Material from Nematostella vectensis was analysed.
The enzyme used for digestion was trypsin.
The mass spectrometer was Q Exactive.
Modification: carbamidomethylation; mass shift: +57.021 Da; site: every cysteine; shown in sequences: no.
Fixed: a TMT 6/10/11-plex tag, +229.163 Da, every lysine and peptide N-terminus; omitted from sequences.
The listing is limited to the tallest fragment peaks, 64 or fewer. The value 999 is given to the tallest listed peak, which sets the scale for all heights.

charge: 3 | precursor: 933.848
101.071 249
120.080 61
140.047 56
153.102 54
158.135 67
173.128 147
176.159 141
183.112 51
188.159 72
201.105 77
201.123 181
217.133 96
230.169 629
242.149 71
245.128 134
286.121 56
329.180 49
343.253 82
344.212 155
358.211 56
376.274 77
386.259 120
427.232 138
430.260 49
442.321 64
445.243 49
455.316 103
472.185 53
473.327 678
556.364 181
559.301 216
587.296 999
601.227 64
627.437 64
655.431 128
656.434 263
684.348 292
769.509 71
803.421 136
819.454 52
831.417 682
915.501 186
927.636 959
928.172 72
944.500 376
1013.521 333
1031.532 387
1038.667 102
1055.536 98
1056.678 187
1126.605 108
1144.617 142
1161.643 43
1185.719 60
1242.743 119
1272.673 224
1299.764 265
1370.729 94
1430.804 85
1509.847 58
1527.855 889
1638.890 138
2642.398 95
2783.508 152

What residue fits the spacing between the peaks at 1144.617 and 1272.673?
Measured gap 128.056 versus residue mass 128.059: a match to glutamine (Q).

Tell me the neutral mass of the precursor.
2798.522 Da, found by subtracting 1.00728 from the m/z and multiplying the difference by 3.

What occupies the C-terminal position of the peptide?
Lysine, symbol K.

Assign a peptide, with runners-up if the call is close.
NNEPFISLQPMGGEEPKPK, 99%

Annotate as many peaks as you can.
101.071 Q immonium, 120.080 F immonium, 173.128 int(IS-CO), 183.112 int(IS-H2O), 201.123 int(IS), 217.133 int(PF-CO), 230.169 intact tag, 242.149 int(LQ), 245.128 int(PF), 286.121 int(PMG), 329.180 int(SLQ), 344.212 b1, 358.211 int(PFI), 376.274 y1, 430.260 a2, 445.243 int(PFIS), 455.316 y2-H2O, 472.185 int(PMGGE), 473.327 y2, 559.301 a3, 587.296 b3, 601.227 int(PMGGEE), 684.348 b4, 803.421 a5, 819.454 y11-H2O++, 831.417 b5, 927.636 y4, 928.172 precursor-NH3+++, 944.500 b6, 1013.521 b7-H2O, 1031.532 b7, 1038.667 y5-H2O, 1056.678 y5, 1126.605 b8-H2O, 1144.617 b8, 1185.719 y6, 1242.743 y7, 1272.673 b9, 1299.764 y8, 1430.804 y9, 1509.847 y10-H2O, 1527.855 y10, 1638.890 y11-NH3

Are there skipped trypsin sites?
No.